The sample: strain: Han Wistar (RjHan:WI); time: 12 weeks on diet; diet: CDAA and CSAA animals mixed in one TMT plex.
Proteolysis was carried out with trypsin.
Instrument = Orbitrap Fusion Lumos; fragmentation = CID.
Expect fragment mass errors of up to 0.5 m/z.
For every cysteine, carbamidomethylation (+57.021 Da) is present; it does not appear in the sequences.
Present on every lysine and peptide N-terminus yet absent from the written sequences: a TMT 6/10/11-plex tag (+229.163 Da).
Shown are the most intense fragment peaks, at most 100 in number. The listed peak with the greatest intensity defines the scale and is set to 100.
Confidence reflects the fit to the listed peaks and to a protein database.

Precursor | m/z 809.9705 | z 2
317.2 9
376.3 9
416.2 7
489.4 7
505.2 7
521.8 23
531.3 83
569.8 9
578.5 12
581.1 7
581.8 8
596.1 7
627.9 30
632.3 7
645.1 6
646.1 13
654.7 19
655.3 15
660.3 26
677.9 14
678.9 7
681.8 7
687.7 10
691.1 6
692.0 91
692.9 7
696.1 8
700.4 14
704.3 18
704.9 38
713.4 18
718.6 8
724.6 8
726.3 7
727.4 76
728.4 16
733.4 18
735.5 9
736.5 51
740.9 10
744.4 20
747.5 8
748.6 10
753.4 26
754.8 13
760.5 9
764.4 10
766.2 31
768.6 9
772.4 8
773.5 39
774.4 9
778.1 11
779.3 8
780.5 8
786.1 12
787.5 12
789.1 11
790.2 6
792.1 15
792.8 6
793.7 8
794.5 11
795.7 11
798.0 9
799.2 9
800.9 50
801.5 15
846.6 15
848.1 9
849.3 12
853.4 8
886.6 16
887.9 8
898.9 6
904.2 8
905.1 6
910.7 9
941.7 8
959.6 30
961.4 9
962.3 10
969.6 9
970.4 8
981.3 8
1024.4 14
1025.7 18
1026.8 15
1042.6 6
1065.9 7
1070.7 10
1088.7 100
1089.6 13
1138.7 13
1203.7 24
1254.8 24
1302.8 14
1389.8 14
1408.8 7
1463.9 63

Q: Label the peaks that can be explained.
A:
y_6 733.4
y_7 846.6
y_8 959.6
y_9 1088.7
y_10 1203.7
y_11 1302.8
b_1 317.2
b_2 416.2
b_3 531.3
b_4 660.3
b_5 773.5
b_6 886.6
b_7 1042.6
b_9 1254.8
b_9^2 627.9
b_10^2 692.0
b_11^2 727.4
y_9-H2O 1070.7
b_8-NH3 1138.7
a_4 632.3
parent-H2O^2 800.9
b_5 13C 774.4
y_9 13C 1089.6

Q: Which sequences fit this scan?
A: {"SVDEILRLVQAF": 0.99}